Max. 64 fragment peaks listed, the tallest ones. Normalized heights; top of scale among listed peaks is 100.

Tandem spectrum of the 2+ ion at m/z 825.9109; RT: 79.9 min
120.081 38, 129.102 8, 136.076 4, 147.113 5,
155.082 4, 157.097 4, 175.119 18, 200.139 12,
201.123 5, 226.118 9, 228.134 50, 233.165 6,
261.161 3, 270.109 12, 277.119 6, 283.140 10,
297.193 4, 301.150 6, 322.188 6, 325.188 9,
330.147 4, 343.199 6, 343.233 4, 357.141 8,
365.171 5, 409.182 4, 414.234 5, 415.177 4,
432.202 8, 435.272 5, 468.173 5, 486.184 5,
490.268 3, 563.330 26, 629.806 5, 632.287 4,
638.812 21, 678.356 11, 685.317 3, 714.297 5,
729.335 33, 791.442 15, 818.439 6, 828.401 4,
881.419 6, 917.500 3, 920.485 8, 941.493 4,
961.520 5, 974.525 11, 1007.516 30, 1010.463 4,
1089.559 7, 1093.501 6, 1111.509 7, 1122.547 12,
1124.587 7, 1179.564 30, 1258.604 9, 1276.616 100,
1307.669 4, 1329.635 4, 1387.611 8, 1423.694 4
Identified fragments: 120.081 F immonium, 155.082 internal PG, 175.119 y1, 200.139 a2, 228.134 b2, 233.165 internal LF-CO, 261.161 internal LF, 270.109 internal PGD, 322.188 y2, 357.141 internal PGDS, 435.272 y3, 486.184 internal PGDSE, 563.330 y4, 629.806 y11-H2O²⁺, 638.812 y11²⁺, 678.356 y5, 791.442 y6, 920.485 y7, 1007.516 y8, 1122.547 y9, 1179.564 y10, 1258.604 y11-H2O, 1276.616 y11, 1329.635 b12, 1423.694 y12
First choice: (+43.01)-ALFPGDSEIDQLFR, probability 0.99
Cleavages seen: 12 of 13
Measured neutral mass: 1649.807 Da

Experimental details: The sample analysed here came from Homo sapiens. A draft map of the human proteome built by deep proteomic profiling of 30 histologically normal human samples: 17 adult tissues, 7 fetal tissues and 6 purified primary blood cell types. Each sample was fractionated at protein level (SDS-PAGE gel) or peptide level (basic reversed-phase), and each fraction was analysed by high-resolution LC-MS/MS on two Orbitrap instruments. The sample: clinical group: histologically normal; time: adult; material: CD4+ T cells; extract: basic reversed-phase peptide fractionation; method: basic reversed-phase fractionation, LTQ Orbitrap Elite; fraction: 19. Digestion enzyme: trypsin. Fragmentation technique: HCD.